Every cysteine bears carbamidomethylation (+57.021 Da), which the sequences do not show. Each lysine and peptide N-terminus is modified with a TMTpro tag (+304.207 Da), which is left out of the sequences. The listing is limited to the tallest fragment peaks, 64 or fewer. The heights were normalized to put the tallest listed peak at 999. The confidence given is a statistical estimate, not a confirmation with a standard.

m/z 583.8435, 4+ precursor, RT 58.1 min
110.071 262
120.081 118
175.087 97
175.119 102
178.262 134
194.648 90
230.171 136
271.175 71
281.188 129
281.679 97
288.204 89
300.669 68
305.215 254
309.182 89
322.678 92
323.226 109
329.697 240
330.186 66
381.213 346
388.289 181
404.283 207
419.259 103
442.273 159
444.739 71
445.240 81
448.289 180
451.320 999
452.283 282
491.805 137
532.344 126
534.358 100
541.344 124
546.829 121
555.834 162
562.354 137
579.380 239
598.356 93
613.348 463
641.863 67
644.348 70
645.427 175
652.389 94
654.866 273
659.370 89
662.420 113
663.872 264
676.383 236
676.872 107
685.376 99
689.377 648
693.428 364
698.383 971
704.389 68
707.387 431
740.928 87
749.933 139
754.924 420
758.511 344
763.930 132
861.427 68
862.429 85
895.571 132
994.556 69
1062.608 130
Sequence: VQLLHSQN(deam)TSLINQK (confidence 0.95)
PTMs: deamidation on N8
Chemical formula: C90[13C]14H176N24[15N]4O31
Mass error: +1.8 ppm
Intensity explained: 56%
Bonds covered: 14 of 14
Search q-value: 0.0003
Observed mass: 2331.345 Da
Ions assigned: 110.071 immonium H, 281.679 y(2)-NH3²⁺, 305.215 cleaved tag, 404.283 b(1), 448.289 b(5)²⁺, 451.320 y(1), 491.805 b(6)²⁺, 532.344 b(2), 546.829 b(7)-H2O²⁺, 555.834 b(7)²⁺, 562.354 y(2)-NH3, 579.380 y(2), 613.348 b(8)²⁺, 645.427 b(3), 654.866 b(9)-H2O²⁺, 663.872 b(9)²⁺, 693.428 y(3), 698.383 b(10)-H2O²⁺, 707.387 b(10)²⁺, 754.924 b(11)-H2O²⁺, 758.511 b(4), 763.930 b(11)²⁺, 895.571 b(5)

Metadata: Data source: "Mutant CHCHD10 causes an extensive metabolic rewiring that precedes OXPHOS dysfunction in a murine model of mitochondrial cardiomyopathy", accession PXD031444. Source organism: Mus musculus. Recorded for this sample: material: heart. Proteins were proteolysed with trypsin. The measurements used Orbitrap Fusion Lumos as the mass spectrometer and HCD for fragmentation.